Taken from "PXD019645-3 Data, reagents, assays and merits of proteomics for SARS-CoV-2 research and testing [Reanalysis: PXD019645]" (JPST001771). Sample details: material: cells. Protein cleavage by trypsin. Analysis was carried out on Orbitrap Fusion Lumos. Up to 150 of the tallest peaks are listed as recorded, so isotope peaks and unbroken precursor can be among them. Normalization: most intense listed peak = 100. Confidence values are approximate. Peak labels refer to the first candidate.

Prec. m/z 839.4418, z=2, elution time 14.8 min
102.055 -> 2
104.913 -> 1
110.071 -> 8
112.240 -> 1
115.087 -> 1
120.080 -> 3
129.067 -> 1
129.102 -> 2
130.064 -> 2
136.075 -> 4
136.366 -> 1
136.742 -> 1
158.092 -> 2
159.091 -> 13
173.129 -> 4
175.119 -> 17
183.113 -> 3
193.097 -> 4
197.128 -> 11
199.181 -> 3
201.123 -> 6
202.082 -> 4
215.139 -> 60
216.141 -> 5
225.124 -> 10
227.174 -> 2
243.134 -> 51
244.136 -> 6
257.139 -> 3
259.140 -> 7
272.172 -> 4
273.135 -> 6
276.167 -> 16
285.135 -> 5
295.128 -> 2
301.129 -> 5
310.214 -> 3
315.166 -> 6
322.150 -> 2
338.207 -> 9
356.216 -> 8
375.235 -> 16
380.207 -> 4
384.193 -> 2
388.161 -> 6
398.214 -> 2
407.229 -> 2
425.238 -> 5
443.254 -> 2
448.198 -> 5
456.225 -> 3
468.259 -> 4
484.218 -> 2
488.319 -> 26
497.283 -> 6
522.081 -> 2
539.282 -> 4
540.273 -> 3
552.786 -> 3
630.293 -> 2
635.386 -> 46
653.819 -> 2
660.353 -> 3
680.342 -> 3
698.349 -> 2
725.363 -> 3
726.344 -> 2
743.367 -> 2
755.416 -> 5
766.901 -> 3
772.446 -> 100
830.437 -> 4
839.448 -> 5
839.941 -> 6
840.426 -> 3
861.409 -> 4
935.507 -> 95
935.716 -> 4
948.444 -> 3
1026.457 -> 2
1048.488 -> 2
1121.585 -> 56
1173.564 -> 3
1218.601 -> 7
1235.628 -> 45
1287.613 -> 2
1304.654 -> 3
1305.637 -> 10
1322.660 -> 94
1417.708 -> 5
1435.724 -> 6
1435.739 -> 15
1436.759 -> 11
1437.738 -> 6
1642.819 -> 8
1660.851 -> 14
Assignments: 772.446 y6+, 935.507 y7+, 1322.660 y10+, 215.139 a2+, 1121.585 y8+, 243.134 b2+, 635.386 y5+, 1235.628 y9+, 488.319 y4+, 175.119 y1+, 375.235 y3+, 276.167 y2+, 1435.739 y11+, 159.091 Imm-W, 225.124 b2-H2O+, 1305.637 y10-NH3+, 338.207 b3-H2O+, 110.071 Imm-H, 356.216 b3+, 259.140 y2-NH3+, 1218.601 y9-NH3+, 244.136 b2+ isotope, 315.166 LSN internal, 201.123 LS internal, 388.161 SNW internal, 273.135 NW-CO internal, 497.283 HFLV internal, 301.129 NW internal, 755.416 y6-NH3+, 216.141 a2+ isotope, 285.135 HF internal, 425.238 b4-H2O+, 448.198 YHF internal, 202.082 SN internal, 136.075 Imm-Y, 173.129 LS-CO internal, 830.437 prec-H2O++, 539.282 b5-H2O+, 468.259 y7++, 552.786 y8-NH3++, 725.363 b6-H2O+, 120.080 Imm-F, 257.139 HF-CO internal, 1304.654 y10-H2O+, 183.113 LS-H2O internal, 199.181 LL-CO internal, 443.254 b4+, 158.092 y1-NH3+, 102.055 a1+, 726.344 b6-NH3+, 227.174 LL internal, 1026.457 b8-NH3+, 743.367 b6+
Proposed peptide: ELLSNWYHFLVTR
Confidence: confident, 99%
Other candidates: nothing close
PTMs: none
Mass error: +0.9 ppm
Intensity explained: 84%
Bonds covered: 11 of 12
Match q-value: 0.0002
Observed mass: 1676.869 Da